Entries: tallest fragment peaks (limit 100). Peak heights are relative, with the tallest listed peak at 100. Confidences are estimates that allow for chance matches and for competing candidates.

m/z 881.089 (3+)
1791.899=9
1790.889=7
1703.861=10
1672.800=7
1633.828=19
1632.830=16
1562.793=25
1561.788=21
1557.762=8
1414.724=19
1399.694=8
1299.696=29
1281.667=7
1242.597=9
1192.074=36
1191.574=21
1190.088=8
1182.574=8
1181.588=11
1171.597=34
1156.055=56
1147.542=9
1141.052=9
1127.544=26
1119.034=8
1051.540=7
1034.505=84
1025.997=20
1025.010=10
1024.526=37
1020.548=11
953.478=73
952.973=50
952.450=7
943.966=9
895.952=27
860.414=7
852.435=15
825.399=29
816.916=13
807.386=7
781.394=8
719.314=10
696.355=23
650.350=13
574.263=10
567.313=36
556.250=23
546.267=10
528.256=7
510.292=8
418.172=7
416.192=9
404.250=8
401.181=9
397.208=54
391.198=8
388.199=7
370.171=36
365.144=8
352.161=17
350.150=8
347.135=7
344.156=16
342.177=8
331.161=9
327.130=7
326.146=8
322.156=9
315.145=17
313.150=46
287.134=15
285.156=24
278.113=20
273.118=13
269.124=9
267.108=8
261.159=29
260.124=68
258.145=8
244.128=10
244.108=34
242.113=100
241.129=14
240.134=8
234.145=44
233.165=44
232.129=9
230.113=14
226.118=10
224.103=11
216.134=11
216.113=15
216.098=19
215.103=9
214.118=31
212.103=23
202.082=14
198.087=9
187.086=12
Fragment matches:
m/z 234.145: y2 +SK
m/z 397.208: y3 +Y
m/z 510.292: y4 +L
m/z 567.313: y5 +G
m/z 696.355: y6 +E
m/z 825.399: y7 +E
m/z 1024.526: y9 +AK
m/z 1171.597: y10 +F
m/z 1299.696: y11 +K
m/z 650.350: y11²⁺
m/z 1414.724: y12 +D
m/z 1561.788: y13 +F
m/z 781.394: y13²⁺
m/z 1632.830: y14 +A
m/z 816.916: y14²⁺
m/z 1703.861: y15 +A
m/z 852.435: y15²⁺
m/z 1790.889: y16 +S
m/z 895.952: y16²⁺
m/z 952.973: y17²⁺ +N
m/z 1034.505: y18²⁺ +Y
m/z 1127.544: y19²⁺ +W
m/z 1156.055: y20²⁺ +G
m/z 1191.574: y21²⁺ +A
m/z 260.124: b3 +TGT
m/z 331.161: b4 +A
m/z 574.263: b6 +GW
m/z 216.134: y2-H2O
m/z 807.386: y7-H2O
m/z 943.966: y17-H2O²⁺
m/z 1025.997: y18-NH3²⁺
m/z 1119.034: y19-NH3²⁺
m/z 1147.542: y20-NH3²⁺
m/z 1182.574: y21-H2O²⁺
m/z 242.113: b3-H2O
m/z 313.150: b4-H2O
m/z 370.171: b5-H2O
m/z 556.250: b6-H2O
m/z 719.314: b7-H2O
m/z 232.129: a3
m/z 546.267: a6
m/z 202.082: NS internal
m/z 212.103: GTA-H2O internal
m/z 216.113: GW-CO internal
m/z 230.113: GTA internal
m/z 240.134: KE-H2O internal
m/z 244.108: GW internal
m/z 244.128: DK internal
m/z 258.145: KE internal
m/z 273.118: NSA internal
m/z 278.113: YN internal
m/z 287.134: GTAG internal
m/z 315.145: AGW internal
m/z 322.156: WY-CO internal
m/z 344.156: NSAA internal
m/z 347.135: YNS-H2O internal
m/z 350.150: WY internal
m/z 365.144: YNS internal
m/z 391.198: FDK internal
m/z 416.192: TAGW internal
m/z 953.478: y17²⁺ 13C
m/z 1192.074: y21²⁺ 13C
m/z 1562.793: y13 13C
m/z 1633.828: y14 13C
m/z 1791.899: y16 13C
Likeliest peptide: TGTAGWYNSAAFDKFAKEEGLYSK
Estimated confidence: 99%
Other candidates: none
Calculated mass: 2640.2496 Da; From protein: Enoyl-[acyl-carrier-protein] reductase [NADH] (fabV, B6EHQ2); Protein positions: 83-106; Protein's organism: Aliivibrio salmonicida; Observed mass: 2640.245 Da

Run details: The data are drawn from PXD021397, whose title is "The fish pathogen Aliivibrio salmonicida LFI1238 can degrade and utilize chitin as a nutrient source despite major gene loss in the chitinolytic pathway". Organism(s): Aliivibrio salmonicida LFI1238. The study tests whether the fish pathogen Aliivibrio salmonicida LFI1238 can degrade and use chitin despite gene decay in its chitinolytic pathway. Proteomics was done on cultures grown on beta-chitin as the sole carbon source, split into supernatant, cell pellet and substrate-bound fractions, to detect the chitinase and lytic polysaccharide monooxygenases. Sample conditions: strain: LFI1238; medium: minimal medium with 1% beta-chitin as sole carbon source; time: mid-exponential phase. The protein sample was treated with trypsin for digestion. The instrument in this experiment was Q Exactive; ions were fragmented by HCD.